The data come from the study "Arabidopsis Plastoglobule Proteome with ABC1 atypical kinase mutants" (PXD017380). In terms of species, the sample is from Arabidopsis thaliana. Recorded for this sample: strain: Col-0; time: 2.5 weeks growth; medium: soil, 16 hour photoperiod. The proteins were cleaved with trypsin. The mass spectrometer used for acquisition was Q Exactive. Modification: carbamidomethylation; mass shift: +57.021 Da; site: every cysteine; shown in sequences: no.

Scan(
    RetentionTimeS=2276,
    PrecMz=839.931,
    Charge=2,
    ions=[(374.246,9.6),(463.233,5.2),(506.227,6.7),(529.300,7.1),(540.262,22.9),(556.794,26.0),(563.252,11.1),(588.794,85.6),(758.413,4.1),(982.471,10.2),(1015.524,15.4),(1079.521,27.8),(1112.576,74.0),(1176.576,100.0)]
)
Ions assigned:
463.233  y7 2+
982.471  y8 +G
1079.521  y9 +P
540.262  y9 2+
1176.576  y10 +P
588.794  y10 2+
374.246  b3 +FIL
1015.524  y9-CH4SO
1112.576  y10-CH4SO
556.794  y10-CH4SO 2+
Best hit: FILEPPGYEM(ox)TPIR
Probability: 90%
PTMs: oxidation on M10; Monoisotopic mass: 1677.8436 Da; Matched intensity: 93%; Bonds covered: 5 of 13